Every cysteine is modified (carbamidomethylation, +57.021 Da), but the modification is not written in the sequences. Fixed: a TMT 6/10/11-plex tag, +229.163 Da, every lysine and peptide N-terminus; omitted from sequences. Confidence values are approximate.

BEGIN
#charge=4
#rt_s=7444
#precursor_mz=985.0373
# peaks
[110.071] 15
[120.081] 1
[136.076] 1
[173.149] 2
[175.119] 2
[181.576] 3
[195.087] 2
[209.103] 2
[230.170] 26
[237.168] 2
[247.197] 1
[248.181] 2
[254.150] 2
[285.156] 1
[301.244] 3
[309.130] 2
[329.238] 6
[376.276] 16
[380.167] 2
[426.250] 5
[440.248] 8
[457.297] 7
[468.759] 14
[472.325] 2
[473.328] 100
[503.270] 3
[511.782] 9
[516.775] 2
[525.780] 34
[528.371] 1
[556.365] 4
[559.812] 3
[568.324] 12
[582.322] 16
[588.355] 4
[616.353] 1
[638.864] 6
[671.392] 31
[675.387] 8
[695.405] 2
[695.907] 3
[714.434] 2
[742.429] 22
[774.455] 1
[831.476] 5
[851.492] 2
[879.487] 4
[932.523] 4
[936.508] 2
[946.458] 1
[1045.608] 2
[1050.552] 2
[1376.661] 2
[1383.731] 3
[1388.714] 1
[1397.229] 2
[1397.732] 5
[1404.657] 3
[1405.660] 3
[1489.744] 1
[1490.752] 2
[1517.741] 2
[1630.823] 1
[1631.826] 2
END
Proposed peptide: VQVDAHGNILLSTLEIRNETSGSEVLTGVSDPK (confidence 99%)
PTMs: only the fixed ones; Error: -0.2 ppm; Explained intensity: 84%; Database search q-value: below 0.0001; Species: Mus musculus
Ion assignments:
y1 +K 376.276
y2 +P 473.328
y2++ 237.168
y3 +D 588.355
y4 +S 675.387
y5 +V 774.455
y6 +G 831.476
y7 +T 932.523
y8 +L 1045.608
b1 +V 329.238
b2 +Q 457.297
b3 +V 556.365
b4 +D 671.392
b5 +A 742.429
b6 +H 879.487
b6++ 440.248
b7 +G 936.508
b7++ 468.759
b8 +N 1050.552
b8++ 525.780
b9++ +I 582.322
b10++ +L 638.864
b11++ +L 695.405
b24++ 1397.229
b8-H2O++ 516.775
b24-NH3++ 1388.714
a1 301.244
a3 528.371
a5 714.434
a6 851.492
int. HG 195.087
int. AH 209.103
int. GNI 285.156
int. HGN 309.130
int. AHGN 380.167
Imm-H 110.071
whole tag 230.170
b11++ isotope 695.907
b24++ isotope 1397.732

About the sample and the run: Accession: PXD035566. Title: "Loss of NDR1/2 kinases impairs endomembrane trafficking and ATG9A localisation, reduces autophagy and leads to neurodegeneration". The sample comes from Mus musculus. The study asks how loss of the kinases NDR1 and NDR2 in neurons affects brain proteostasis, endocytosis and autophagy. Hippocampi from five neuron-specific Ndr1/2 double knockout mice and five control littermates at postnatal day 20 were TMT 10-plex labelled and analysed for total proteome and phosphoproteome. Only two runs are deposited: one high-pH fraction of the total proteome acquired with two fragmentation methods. Conditions of this sample: strain: C57BL/6J background; material: hippocampus; time: postnatal day 20; extract: total proteome (phospho-enrichment flow-through), high-pH reversed-phase fraction; tmt mix: 5 control and 5 Ndr1/2 double knockout hippocampi; fraction: high-pH fraction 4. Digestion protease: trypsin. How were the spectra acquired? On Orbitrap Eclipse, using HCD.